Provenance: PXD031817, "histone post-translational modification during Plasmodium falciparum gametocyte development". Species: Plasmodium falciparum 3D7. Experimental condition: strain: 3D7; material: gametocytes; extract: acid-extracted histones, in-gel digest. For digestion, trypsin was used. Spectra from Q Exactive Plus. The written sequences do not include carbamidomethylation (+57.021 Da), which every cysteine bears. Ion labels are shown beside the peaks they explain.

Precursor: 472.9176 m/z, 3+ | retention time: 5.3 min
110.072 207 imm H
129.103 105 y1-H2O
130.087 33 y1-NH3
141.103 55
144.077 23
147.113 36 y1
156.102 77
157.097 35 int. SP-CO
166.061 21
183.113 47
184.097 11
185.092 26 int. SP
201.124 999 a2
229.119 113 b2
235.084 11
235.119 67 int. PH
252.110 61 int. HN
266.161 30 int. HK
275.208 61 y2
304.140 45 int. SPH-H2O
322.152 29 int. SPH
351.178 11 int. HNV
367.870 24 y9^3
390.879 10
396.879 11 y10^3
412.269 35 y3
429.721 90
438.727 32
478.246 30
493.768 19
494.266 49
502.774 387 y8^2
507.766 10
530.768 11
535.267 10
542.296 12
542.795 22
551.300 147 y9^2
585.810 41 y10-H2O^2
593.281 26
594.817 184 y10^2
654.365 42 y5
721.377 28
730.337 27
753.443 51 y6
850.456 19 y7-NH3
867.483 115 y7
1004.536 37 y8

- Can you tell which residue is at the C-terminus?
  Lysine, symbol K.

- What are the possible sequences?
  DISPHNVNQHKK
ID confidence: near certain, 99%